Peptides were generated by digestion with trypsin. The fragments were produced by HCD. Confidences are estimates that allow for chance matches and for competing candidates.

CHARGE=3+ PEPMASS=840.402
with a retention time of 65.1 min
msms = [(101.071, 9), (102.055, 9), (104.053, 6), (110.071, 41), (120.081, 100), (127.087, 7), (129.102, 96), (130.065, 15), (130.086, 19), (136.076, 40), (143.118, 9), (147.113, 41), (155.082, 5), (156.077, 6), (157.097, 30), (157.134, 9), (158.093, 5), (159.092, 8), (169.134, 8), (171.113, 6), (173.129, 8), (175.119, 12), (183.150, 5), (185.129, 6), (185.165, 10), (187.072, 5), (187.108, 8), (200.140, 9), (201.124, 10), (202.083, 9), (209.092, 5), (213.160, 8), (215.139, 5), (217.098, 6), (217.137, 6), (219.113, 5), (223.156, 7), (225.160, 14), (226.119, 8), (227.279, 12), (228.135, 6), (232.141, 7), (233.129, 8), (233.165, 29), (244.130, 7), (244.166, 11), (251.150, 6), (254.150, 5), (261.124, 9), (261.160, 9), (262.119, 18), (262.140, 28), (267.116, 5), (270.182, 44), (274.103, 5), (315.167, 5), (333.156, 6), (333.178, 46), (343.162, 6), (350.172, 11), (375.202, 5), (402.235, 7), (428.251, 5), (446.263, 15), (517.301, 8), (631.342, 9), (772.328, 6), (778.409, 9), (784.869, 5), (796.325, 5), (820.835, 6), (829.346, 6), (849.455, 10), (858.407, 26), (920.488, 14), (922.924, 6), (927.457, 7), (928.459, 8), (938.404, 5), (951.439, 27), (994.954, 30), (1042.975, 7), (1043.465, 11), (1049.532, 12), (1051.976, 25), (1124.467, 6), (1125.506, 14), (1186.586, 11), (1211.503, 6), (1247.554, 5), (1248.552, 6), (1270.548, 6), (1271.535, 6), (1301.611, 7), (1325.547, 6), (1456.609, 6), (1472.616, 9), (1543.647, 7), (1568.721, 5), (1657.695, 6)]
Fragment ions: 147.113 y1, 262.140 y2, 333.178 y3, 446.263 y4, 517.301 y5, 631.342 y6, 778.409 y7, 849.455 y8, 920.488 y9, 1049.532 y10, 1186.586 y11, 1301.611 y12, 1568.721 y15, 784.869 y15^2, 858.407 y16^2, 922.924 y17^2, 994.954 y19^2, 1051.976 y20^2, 1125.506 y21^2, 157.097 b2, 270.182 b3, 130.086 y1-NH3, 244.130 y2-H2O, 315.167 y3-H2O, 428.251 y4-H2O, 1042.975 y20-H2O^2, 1043.465 y20-NH3^2, 129.102 a2, 143.118 int(GL-CO), 157.134 int(AI-CO), 171.113 int(GL), 185.129 int(AI), 185.165 int(VL-CO), 187.072 int(GE), 202.083 int(NS), 213.160 int(VL), 219.113 int(AF), 233.165 int(LF-CO), 261.160 int(LF), 262.119 int(FN), 274.103 int(SGE), 333.156 int(AFN), 375.202 int(LFN), 102.055 immonium E, 110.071 immonium H, 120.081 immonium F
Proposed sequence: GVLFNSGEFN(-nh3)GLDHEAAFNAIADK
Estimated confidence: 70%
Also possible: anything else [30%]